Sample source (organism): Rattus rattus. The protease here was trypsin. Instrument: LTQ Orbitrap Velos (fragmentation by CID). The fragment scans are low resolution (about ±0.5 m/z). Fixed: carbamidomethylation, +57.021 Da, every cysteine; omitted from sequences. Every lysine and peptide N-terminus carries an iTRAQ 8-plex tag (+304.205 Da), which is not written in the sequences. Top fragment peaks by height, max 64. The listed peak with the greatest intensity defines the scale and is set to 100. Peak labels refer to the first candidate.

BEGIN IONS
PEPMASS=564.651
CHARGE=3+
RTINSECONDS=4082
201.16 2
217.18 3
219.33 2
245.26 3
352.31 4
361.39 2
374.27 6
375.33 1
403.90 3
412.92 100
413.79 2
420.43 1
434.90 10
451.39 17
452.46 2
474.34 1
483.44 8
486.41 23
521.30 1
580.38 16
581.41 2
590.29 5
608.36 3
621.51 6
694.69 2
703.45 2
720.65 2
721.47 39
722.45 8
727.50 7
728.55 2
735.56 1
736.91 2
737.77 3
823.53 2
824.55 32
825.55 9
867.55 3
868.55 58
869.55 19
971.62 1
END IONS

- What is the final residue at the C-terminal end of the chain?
  Lysine [K].

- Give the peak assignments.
  y1: 451.39
y2: 580.38
y3: 727.50
y4: 824.55
y4++: 412.92
y5: 971.62
y5++: 486.41
b2: 521.30
b3: 608.36
b4: 721.47
b4++: 361.39
b5: 868.55
b5++: 434.90
b6++: 483.44
b8++: 621.51
y4-H2O++: 403.90
b3-H2O: 590.29
b4-H2O: 703.45
b4-H2O++: 352.31
y1 iso1: 452.46
y2 iso1: 581.41
b4 iso1: 722.45
y3 iso1: 728.55
y4 iso1: 825.55
b5 iso1: 869.55

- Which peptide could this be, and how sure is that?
  DTSLFPFEK [almost certain, 99%]

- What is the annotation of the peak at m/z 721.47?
  That peak, m/z 721.47, is b4: the first 4 residues (DTSL), charge 1+.

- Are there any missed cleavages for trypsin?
  No.